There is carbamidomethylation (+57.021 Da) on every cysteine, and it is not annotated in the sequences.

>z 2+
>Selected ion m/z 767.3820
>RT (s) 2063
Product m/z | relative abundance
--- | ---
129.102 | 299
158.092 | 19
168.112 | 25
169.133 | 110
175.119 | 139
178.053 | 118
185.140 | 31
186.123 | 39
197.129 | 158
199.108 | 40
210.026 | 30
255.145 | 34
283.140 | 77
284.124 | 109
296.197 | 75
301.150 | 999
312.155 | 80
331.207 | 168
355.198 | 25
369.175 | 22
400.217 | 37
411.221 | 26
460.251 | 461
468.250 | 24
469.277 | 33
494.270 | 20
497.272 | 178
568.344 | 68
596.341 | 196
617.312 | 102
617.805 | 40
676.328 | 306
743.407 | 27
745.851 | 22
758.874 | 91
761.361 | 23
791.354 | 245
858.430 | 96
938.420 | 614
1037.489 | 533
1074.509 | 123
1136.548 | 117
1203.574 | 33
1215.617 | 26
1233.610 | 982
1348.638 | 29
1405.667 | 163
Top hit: KGDPVVFDTDEGVR (prob. 99%)
PTMs: none | Monoisotopic mass: 1532.7471 Da | Explained intensity: 89% | Cleavages seen: 11 of 13 | Taxon: Amycolatopsis mediterranei | Measured neutral mass: 1532.749 Da | Residues whose order the peaks leave open: T9-D10, G12-V13
Annotated peaks:
y1-NH3	158.092
b2-H2O	168.112
int(PV-CO)	169.133
y1	175.119
b2	186.123
int(PV)	197.129
b3-H2O	283.140
b3-NH3	284.124
int(PVV)	296.197
b3	301.150
int(DPV)	312.155
y3	331.207
int(GDPV)	369.175
int(DPVV)	411.221
y4	460.251
a5	469.277
b5	497.272
a6	568.344
b6	596.341
y11++	617.312
y6	676.328
b7	743.407
parent-NH3++	758.874
y7	791.354
b8	858.430
y8	938.420
y9	1037.489
b10	1074.509
y10	1136.548
y11	1233.610
y12	1348.638
y13	1405.667

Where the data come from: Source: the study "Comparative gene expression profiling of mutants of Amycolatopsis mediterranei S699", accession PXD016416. Species: Amycolatopsis mediterranei S699. Conditions of this sample: material: cells. For digestion, trypsin was used. For these measurements the instrument was Q Exactive.